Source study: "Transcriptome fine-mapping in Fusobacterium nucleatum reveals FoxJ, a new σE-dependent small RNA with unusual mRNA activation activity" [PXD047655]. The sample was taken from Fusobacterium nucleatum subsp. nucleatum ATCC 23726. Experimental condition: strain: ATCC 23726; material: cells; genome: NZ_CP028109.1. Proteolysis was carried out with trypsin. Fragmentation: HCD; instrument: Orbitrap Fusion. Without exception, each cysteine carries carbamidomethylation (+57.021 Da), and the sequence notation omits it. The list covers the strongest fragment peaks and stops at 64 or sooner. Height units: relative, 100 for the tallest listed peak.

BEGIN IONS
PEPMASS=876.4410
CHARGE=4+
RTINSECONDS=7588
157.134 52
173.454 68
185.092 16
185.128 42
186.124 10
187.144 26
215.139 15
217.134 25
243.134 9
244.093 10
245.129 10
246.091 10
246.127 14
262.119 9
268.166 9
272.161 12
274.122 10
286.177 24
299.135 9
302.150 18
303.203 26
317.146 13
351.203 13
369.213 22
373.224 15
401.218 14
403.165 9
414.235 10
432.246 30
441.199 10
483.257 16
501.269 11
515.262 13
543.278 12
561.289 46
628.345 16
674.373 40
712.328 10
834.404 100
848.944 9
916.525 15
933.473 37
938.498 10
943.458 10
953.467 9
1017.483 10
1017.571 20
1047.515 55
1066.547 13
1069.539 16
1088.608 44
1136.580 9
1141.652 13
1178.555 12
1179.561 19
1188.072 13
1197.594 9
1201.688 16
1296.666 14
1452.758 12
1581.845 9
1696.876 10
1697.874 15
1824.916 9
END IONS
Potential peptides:
1. AITTNPFGVNLMLLRPDVEDQMNVCIEEGVK - 0.90
Modifications: only the fixed ones; Precursor error: +1.2 ppm; Explained intensity: 66%; Bonds covered: 12 of 30; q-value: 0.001; Protein match: Putative enoyl-[acyl-carrier-protein] reductase II (fabI, D5RC53); Protein's organism: Fusobacterium nucleatum; Neutral mass: 3501.735 Da; Order not shown by the fragments: A1-I2, T4-N5, P6-L11, M12-Q21, G29-K31
Marked peaks:
303.203  y3
432.246  y4
561.289  y5
674.373  y6
834.404  y7
933.473  y8
1047.515  y9
1178.555  y10
1188.072  y20 2+
185.128  b2
286.177  b3
501.269  b5
414.235  y4-H2O
543.278  y5-H2O
1179.561  y20-NH3 2+
268.166  b3-H2O
369.213  b4-H2O
483.257  b5-H2O
157.134  a2
187.144  internal-IT-CO
215.139  internal-IT
217.134  internal-PF-CO
243.134  internal-IE
244.093  internal-DQ
245.129  internal-PF
246.091  internal-MN
246.127  internal-CI-CO
274.122  internal-CI
299.135  internal-TTN-H2O
302.150  internal-PFG
317.146  internal-TTN
401.218  internal-PFGV
403.165  internal-CIE
441.199  internal-PDVE
515.262  internal-PFGVN
628.345  internal-PFGVNL